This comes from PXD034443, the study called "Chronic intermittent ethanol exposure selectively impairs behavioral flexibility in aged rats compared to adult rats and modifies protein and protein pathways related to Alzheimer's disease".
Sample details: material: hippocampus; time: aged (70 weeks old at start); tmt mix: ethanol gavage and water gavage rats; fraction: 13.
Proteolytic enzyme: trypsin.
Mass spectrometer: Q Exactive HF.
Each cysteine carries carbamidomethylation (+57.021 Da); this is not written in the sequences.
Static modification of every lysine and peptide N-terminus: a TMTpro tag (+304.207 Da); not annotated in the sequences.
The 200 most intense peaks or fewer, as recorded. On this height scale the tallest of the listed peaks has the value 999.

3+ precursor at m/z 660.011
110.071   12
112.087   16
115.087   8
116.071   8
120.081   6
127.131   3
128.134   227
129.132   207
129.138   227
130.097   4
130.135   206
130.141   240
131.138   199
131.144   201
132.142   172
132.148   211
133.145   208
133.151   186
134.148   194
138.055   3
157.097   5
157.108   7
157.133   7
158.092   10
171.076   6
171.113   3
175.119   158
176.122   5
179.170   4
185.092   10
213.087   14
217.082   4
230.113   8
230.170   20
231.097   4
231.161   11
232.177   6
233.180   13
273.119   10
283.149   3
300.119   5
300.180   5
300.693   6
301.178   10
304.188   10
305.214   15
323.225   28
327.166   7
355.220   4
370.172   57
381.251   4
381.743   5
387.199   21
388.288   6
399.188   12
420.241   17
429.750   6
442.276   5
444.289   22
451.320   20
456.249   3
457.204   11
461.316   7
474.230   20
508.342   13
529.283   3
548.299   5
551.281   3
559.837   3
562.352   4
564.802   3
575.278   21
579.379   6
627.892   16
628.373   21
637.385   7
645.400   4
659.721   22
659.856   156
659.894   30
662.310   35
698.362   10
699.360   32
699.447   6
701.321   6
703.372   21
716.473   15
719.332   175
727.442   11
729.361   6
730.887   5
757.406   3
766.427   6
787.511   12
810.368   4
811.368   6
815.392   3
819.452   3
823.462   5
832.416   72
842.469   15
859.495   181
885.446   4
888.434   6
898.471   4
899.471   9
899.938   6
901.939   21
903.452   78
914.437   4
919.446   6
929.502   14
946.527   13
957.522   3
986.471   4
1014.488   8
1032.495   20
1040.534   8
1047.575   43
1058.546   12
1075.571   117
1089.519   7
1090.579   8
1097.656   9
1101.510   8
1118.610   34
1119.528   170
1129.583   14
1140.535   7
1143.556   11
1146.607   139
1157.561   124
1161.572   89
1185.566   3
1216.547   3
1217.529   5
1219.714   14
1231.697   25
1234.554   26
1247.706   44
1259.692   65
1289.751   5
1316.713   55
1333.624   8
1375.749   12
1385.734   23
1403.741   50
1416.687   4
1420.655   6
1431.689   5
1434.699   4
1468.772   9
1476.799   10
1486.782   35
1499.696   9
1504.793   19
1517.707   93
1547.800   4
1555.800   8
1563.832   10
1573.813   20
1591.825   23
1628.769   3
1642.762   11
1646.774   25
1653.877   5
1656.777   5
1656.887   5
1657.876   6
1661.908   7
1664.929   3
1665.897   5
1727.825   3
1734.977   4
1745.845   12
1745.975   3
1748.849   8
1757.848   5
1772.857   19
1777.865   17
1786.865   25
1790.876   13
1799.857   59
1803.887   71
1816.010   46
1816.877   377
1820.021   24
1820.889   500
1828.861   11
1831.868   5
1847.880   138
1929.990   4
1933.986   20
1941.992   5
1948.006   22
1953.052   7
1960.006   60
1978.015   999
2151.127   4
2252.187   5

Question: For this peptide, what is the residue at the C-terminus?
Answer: It is arginine (R).

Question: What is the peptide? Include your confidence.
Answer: RPSVDSEALGSTSPDR
Estimated confidence: 99%
Runners-up: none

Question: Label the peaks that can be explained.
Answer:
112.087  imm(R-NH3)
127.131  tag reporter
128.134  tag reporter
129.132  tag reporter
129.138  tag reporter
130.135  tag reporter
130.141  tag reporter
131.138  tag reporter
131.144  tag reporter
132.142  tag reporter
132.148  tag reporter
133.145  tag reporter
133.151  tag reporter
134.148  tag reporter
157.108  y1-H2O
158.092  y1-NH3
175.119  y1
176.122  y1 M+1
231.161  b1²⁺
273.119  y2-NH3
300.119  SPD internal
305.214  intact tag
370.172  y3-NH3
387.199  y3
399.188  PSVD internal
457.204  y4-NH3
461.316  b1
474.230  y4
529.283  b7-H2O²⁺
564.802  b8-H2O²⁺
575.278  y5
628.373  b3-NH3
645.400  b3
662.310  y6
701.321  y7-H2O
719.332  y7
727.442  b4-NH3
815.392  y8-NH3
832.416  y8
842.469  b5-NH3
859.495  b5
885.446  y9-H2O
903.452  y9
929.502  b6-NH3
946.527  b6
1014.488  y10-H2O
1032.495  y10
1047.575  a7
1058.546  b7-NH3
1075.571  b7
1101.510  y11-H2O
1118.610  a8
1119.528  y11
1129.583  b8-NH3
1146.607  b8
1216.547  y12-H2O
1217.529  y12-NH3
1231.697  a9
1234.554  y12
1259.692  b9
1316.713  b10
1333.624  y13
1375.749  a11
1385.734  b11-H2O
1403.741  b11
1420.655  y14
1476.799  a12
1486.782  b12-H2O
1499.696  y15-H2O
1504.793  b12
1517.707  y15
1563.832  a13
1573.813  b13-H2O
1591.825  b13
1786.865  b15-NH3
1978.015  prec

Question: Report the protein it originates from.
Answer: Rho guanine nucleotide exchange factor 17 (Arhgef17, A0A0G2JXT9), residues 140 to 155 (shared; other genes: 1).

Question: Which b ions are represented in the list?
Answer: b1, b3, b5, b6, b7, b8, b9, b10, b11, b12 and b13.

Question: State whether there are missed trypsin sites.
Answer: No missed cleavages.